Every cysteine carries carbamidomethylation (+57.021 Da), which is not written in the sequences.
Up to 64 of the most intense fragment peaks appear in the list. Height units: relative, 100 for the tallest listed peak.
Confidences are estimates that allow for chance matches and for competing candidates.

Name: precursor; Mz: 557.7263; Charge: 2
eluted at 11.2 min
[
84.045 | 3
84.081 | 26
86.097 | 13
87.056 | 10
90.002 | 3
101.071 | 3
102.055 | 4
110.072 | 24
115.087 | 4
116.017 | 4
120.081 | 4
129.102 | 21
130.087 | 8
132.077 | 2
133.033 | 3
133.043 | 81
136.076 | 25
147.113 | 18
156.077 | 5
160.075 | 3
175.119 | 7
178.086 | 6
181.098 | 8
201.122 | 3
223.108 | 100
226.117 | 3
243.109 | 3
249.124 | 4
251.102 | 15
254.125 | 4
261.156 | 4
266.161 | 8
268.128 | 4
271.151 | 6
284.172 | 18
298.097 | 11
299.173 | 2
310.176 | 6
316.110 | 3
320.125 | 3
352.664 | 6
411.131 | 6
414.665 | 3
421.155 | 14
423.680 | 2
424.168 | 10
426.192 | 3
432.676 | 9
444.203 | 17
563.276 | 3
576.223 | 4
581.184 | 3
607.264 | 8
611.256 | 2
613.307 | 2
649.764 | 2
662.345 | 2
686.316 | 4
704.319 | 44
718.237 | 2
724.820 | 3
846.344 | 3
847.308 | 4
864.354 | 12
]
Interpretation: SYCPYCHK [0.99]
Elemental formula: C48H67N13O14S2 | Calculated monoisotopic mass: 1113.4372 Da | Matched intensity: 76% | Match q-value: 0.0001 | Observed mass: 1113.438 Da
Assigned peaks:
- K-17 immonium, 84.08
- H immonium, 110.07
- y1-18, 129.10
- y1-17, 130.09
- C(cam) immonium, 133.04
- Y immonium, 136.08
- y1, 147.11
- a2, 223.11
- b2, 251.10
- y2-18, 266.16
- y2, 284.17
- internal CH, 298.10
- y5^2, 352.66
- b3, 411.13
- internal YCP, 421.16
- y6-17^2, 424.17
- y3-18, 426.19
- y6^2, 432.68
- y3, 444.20
- internal CPYC, 581.18
- y4, 607.26
- y5, 704.32
- y6-17, 847.31
- y6, 864.35

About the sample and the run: The proteins underwent trypsin digestion. Fragmentation type: HCD.